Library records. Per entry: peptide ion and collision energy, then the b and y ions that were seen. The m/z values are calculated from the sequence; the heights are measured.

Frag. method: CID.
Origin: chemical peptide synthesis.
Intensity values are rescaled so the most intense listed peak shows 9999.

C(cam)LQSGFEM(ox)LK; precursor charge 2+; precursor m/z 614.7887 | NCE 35
[260.197, 380] [y2]
[274.122, 3049] [b2]
[342.175, 17] [y5^2+]
[370.686, 55] [y6^2+]
[402.181, 3403] [b3]
[407.232, 1135] [y3]
[414.202, 37] [y7^2+]
[478.231, 541] [y8^2+]
[489.213, 1479] [b4]
[534.773, 224] [y9^2+]
[536.275, 2120] [y4]
[546.234, 475] [b5]
[683.343, 1501] [y5]
[693.302, 730] [b6]
[740.365, 4970] [y6]
[822.345, 668] [b7]
[827.397, 9999] [y7]
[955.455, 9052] [y8]
[969.380, 396] [b8]
[1068.539, 192] [y9]
[1082.464, 979] [b9]

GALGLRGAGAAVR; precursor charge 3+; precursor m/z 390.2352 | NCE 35
[129.066, 385] [b2]
[137.597, 1] [y2^2+]
[173.116, 17] [y3^2+]
[175.119, 26] [y1]
[208.634, 38] [y4^2+]
[237.145, 161] [y5^2+]
[242.150, 879] [b3]
[272.664, 40] [y6^2+]
[274.187, 145] [y2]
[284.682, 194] [b6^2+]
[299.171, 316] [b4]
[301.174, 61] [y7^2+]
[313.193, 18] [b7^2+]
[345.224, 472] [y3]
[348.711, 1328] [b8^2+]
[377.222, 159] [b9^2+]
[379.225, 480] [y8^2+]
[412.741, 549] [b10^2+]
[416.262, 125] [y4]
[435.767, 1568] [y9^2+]
[448.259, 191] [b11^2+]
[464.278, 9999] [y10^2+]
[473.283, 867] [y5]
[497.793, 17] [b12^2+]
[520.820, 4040] [y11^2+]
[544.320, 17] [y6]
[556.338, 1] [y12^2+]
[568.357, 75] [b6]
[601.342, 164] [y7]
[625.378, 21] [b7]
[696.415, 132] [b8]
[753.437, 23] [b9]
[824.474, 9] [b10]
[895.511, 1] [b11]

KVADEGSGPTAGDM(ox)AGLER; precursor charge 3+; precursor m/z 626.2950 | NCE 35
[175.119, 88] [y1]
[207.621, 9] [b4^2+]
[209.126, 19] [y3^2+]
[228.171, 15] [b2]
[237.637, 26] [y4^2+]
[299.208, 309] [b3]
[304.162, 1426] [y2]
[344.169, 39] [b7^2+]
[346.673, 964] [y6^2+]
[404.187, 947] [y7^2+]
[414.235, 1077] [b4]
[417.246, 937] [y3]
[421.206, 209] [b9^2+]
[432.698, 2031] [y8^2+]
[468.216, 3086] [y9^2+]
[471.730, 1102] [b10^2+]
[474.267, 4763] [y4]
[507.249, 2551] [b11^2+]
[535.759, 1327] [b12^2+]
[543.277, 945] [b5]
[545.304, 3867] [y5]
[567.266, 1268] [y11^2+]
[593.273, 2580] [b13^2+]
[595.777, 1164] [y12^2+]
[600.299, 402] [b6]
[639.293, 350] [y13^2+]
[666.790, 2452] [b14^2+]
[667.804, 1053] [y14^2+]
[687.331, 1001] [b7]
[692.340, 1680] [y6]
[702.309, 2602] [b15^2+]
[730.820, 804] [b16^2+]
[732.325, 337] [y15^2+]
[744.352, 1344] [b8]
[787.362, 1870] [b17^2+]
[789.839, 447] [y16^2+]
[807.367, 2141] [y7]
[825.357, 318] [y17^2+]
[841.405, 99] [b9]
[851.883, 1642] [b18^2+]
[864.388, 9999] [y8]
[935.425, 1111] [y9]
[942.453, 1579] [b10]
[1013.490, 1614] [b11]
[1036.473, 257] [y10]
[1070.511, 391] [b12]
[1133.526, 11] [y11]
[1185.538, 278] [b13]
[1190.547, 32] [y12]
[1332.574, 17] [b14]

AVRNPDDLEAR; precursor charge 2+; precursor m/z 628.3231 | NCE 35
[175.119, 8] [y1]
[246.156, 4301] [y2]
[302.158, 8] [y5^2+]
[327.172, 785] [b6^2+]
[327.214, 785] [b3]
[359.672, 16] [y6^2+]
[375.199, 171] [y3]
[384.685, 35] [b7^2+]
[408.198, 50] [y7^2+]
[441.227, 1072] [b8^2+]
[441.257, 1072] [b4]
[465.220, 42] [y8^2+]
[488.283, 8837] [y4]
[505.749, 212] [b9^2+]
[538.310, 84] [b5]
[541.267, 112] [b10^2+]
[543.270, 373] [y9^2+]
[592.805, 157] [y10^2+]
[603.310, 4111] [y5]
[653.337, 4187] [b6]
[718.337, 194] [y6]
[768.363, 9999] [b7]
[815.389, 2239] [y7]
[881.448, 710] [b8]
[929.432, 1498] [y8]
[1010.490, 5790] [b9]
[1081.527, 897] [b10]
[1085.533, 7] [y9]

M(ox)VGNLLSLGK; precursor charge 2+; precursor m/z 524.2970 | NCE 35
[147.113, 4] [y1]
[204.134, 962] [y2]
[247.111, 1643] [b2]
[259.171, 16] [y5^2+]
[304.133, 468] [b3]
[317.218, 767] [y3]
[401.245, 160] [y8^2+]
[404.250, 2900] [y4]
[418.175, 538] [b4]
[517.334, 1847] [y5]
[531.260, 580] [b5]
[630.419, 1059] [y6]
[644.344, 865] [b6]
[731.376, 345] [b7]
[744.461, 1294] [y7]
[801.483, 9999] [y8]
[844.460, 348] [b8]
[900.551, 474] [y9]
[901.481, 361] [b9]

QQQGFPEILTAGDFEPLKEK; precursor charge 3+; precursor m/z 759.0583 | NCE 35
[257.124, 67] [b2]
[276.155, 46] [y2]
[307.697, 26] [y5^2+]
[372.219, 11] [y6^2+]
[385.183, 75] [b3]
[404.250, 57] [y3]
[442.204, 45] [b4]
[445.753, 651] [y7^2+]
[503.266, 112] [y8^2+]
[517.334, 24] [y4]
[531.777, 152] [y9^2+]
[567.295, 125] [y10^2+]
[589.273, 388] [b5]
[614.387, 574] [y5]
[617.819, 300] [y11^2+]
[674.361, 375] [y12^2+]
[686.326, 6] [b6]
[730.903, 334] [y13^2+]
[743.430, 133] [y6]
[795.425, 109] [y14^2+]
[815.368, 24] [b7]
[843.951, 9999] [y15^2+]
[890.498, 248] [y7]
[917.485, 846] [y16^2+]
[928.452, 14] [b8]
[945.996, 2966] [y17^2+]
[1005.525, 174] [y8]
[1010.025, 723] [y18^2+]
[1041.536, 40] [b9]
[1062.547, 726] [y9]
[1133.584, 267] [y10]
[1142.584, 29] [b10]
[1213.621, 9] [b11]
[1234.631, 199] [y11]
[1270.643, 34] [b12]
[1347.715, 50] [y12]
[1385.670, 47] [b13]
[1661.781, 5] [b15]
[1686.895, 4] [y15]

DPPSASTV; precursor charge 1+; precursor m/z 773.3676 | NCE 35
[306.166, 26] [y3]
[310.140, 398] [b3]
[377.203, 34] [y4]
[397.172, 972] [b4]
[464.235, 25] [y5]
[468.209, 3322] [b5]
[555.241, 5898] [b6]
[561.288, 5893] [y6]
[656.289, 9999] [b7]
[658.341, 2425] [y7]